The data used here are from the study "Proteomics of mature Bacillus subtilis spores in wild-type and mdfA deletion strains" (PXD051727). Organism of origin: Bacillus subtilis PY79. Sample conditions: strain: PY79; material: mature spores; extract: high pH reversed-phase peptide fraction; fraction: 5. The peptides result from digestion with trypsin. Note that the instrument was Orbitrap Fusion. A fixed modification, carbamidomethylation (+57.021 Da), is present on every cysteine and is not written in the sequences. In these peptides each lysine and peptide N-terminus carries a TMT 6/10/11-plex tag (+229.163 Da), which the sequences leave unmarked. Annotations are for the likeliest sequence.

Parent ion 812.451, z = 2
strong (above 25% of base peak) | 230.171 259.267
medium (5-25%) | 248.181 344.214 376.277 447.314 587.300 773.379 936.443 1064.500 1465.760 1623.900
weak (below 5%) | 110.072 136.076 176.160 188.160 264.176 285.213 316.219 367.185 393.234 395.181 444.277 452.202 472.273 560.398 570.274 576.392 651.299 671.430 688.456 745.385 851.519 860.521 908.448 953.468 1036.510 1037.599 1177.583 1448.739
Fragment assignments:
136.076 Imm-Y
230.171 intact tag
316.219 a1
344.214 b1
376.277 y1
444.277 a2
447.314 y2
472.273 b2
560.398 y3
570.274 b3-NH3
587.300 b3
671.430 y4-NH3
688.456 y4
745.385 a4
773.379 b4
851.519 y5
908.448 a5
936.443 b5
1036.510 a6
1037.599 y6
1064.500 b6
1177.583 b7
1623.900 precursor
Sequences that fit: {"NQDWYQLAK": "99%"}
Mods: only the fixed ones; Chemical formula: C69[13C]8H116N16[15N]2O20; Intensity explained: 51%; Backbone bonds with an ion: 8 of 8; Protein match: Uncharacterized oxidoreductase YurR (yurR, O32159); Location: 55-63